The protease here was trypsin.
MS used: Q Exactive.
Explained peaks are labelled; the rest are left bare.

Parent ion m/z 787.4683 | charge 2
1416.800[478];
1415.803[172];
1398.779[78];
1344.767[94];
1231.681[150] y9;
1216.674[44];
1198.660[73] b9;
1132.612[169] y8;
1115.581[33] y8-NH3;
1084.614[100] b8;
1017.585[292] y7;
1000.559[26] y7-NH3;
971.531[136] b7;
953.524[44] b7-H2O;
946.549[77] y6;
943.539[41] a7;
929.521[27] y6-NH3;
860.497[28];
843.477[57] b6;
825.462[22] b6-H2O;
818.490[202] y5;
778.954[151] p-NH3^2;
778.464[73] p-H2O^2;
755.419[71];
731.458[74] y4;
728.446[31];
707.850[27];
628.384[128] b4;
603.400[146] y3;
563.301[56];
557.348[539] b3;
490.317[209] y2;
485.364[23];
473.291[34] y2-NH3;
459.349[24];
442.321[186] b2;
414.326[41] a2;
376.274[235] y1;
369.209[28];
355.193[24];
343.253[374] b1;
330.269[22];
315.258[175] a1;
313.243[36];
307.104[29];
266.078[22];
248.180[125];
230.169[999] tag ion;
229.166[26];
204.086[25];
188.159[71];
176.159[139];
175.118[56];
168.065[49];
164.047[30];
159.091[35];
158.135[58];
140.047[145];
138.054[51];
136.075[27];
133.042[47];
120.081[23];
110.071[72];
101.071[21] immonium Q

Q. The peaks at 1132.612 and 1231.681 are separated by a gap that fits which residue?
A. The gap equals 99.069 and corresponds to valine (V), which has a residue mass of 99.068.

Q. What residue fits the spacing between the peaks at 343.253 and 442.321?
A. The gap comes to 99.068. The residue that fits is valine (V), residue mass 99.068.

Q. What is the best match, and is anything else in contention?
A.
  [TMT6plex]-LVDAQSQLNK[TMT6plex] (prob. 0.99)

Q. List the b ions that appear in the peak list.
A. b1, b2, b3, b4, b6, b7, b8 and b9.

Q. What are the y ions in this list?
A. y1, y2, y3, y4, y5, y6, y7, y8 and y9.

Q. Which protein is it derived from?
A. Uncharacterized protein (NEMVEDRAFT_v1g20072, A7S3A8), residues 1133 to 1142.